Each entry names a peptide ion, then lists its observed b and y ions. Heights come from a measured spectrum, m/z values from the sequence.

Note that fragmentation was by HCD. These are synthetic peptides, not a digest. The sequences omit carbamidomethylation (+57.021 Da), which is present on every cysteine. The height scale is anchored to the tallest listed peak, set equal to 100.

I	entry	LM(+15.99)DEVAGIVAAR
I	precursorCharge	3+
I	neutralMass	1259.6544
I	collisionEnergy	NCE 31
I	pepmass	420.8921
M/Z	rel. int.	ion
175.119	50	y1
208.634	6	y4^2
246.156	18	y2
261.127	4	b2
317.193	40	y3
416.262	100	y4
505.196	9	b4
529.346	7	y5
586.367	20	y6
604.265	9	b5
657.404	3	y7
732.323	13	b7
756.473	1	y8
845.407	4	b8
944.476	1	b9

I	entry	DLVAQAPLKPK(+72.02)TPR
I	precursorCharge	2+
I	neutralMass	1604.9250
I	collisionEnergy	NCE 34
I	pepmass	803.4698
M/Z	rel. int.	ion
175.119	11	y1
229.118	42	b2
272.172	5	y2
328.187	31	b3
399.224	15	b4
504.814	9	y8^2
527.282	5	b5
540.332	9	y9^2
598.320	5	b6
639.880	11	y11^2
670.388	35	y5
689.414	6	y12^2
798.483	9	y6
911.567	5	y7
1008.620	100	y8
1079.657	33	y9
1207.716	16	y10
1278.753	19	y11
1377.821	2	y12

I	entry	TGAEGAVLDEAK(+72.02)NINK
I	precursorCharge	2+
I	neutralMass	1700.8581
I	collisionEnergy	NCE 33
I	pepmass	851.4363
M/Z	rel. int.	ion
147.113	22	y1
159.076	72	b2
230.114	48	b3
261.156	30	y2
359.156	19	b4
374.240	11	y3
487.215	33	b6
488.283	48	y4
586.283	16	b7
688.399	27	y5
759.436	29	y6
888.479	26	y7
1003.505	59	y8
1116.589	100	y9
1215.658	39	y10
1286.695	13	y11
1343.717	36	y12